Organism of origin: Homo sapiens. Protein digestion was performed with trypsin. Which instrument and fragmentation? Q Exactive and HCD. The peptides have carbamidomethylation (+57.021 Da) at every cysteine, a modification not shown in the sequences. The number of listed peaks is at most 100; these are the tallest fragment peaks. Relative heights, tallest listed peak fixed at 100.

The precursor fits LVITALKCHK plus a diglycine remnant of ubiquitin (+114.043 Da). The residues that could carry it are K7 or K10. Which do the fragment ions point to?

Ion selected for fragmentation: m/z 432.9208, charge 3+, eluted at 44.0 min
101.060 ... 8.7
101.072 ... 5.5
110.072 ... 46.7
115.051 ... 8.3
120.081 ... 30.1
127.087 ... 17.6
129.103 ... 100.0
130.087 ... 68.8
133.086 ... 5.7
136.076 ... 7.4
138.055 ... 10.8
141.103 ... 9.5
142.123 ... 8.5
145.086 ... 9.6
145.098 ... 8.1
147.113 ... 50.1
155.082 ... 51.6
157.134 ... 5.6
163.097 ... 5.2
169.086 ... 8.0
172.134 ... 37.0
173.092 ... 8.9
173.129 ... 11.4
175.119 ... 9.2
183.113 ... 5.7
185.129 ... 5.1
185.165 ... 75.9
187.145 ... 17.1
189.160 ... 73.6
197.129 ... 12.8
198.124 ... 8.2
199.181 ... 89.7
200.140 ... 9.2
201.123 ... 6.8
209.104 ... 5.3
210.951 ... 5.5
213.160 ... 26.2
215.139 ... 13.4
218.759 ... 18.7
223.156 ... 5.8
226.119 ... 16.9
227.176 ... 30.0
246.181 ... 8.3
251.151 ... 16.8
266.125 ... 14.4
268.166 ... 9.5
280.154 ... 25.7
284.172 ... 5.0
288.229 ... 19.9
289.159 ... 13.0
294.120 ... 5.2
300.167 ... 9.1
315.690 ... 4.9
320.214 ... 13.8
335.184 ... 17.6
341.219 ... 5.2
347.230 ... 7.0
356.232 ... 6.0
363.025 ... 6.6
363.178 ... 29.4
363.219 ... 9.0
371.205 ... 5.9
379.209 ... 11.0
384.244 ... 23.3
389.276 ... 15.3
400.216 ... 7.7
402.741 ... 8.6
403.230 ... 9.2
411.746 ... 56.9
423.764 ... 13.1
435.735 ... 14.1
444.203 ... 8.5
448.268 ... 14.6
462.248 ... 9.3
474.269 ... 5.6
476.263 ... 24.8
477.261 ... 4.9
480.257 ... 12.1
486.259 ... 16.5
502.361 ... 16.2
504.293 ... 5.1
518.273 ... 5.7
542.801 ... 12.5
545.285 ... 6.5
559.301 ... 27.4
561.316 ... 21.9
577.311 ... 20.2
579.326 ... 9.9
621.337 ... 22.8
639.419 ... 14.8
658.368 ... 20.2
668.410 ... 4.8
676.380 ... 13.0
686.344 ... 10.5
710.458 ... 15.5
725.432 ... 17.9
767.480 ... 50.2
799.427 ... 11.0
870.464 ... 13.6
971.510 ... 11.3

Localization to K7 is in line with y1 at 147.113, y2 at 284.172 and y3 at 444.203; localization to K10 is not. LVITALK(gg)CHK, modified at K7.

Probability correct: 99%
Peak assignments:
y1-H2O: 129.103
a2: 185.165
y1-NH3: 130.087
y1: 147.113
imm. H: 110.072
b2: 213.160
y7++: 486.259
y6++: 435.735
y6: 870.464
y8++: 542.801
y7: 971.510
y5: 799.427
y4: 686.344
y3: 444.203
y5++: 400.216
y2: 284.172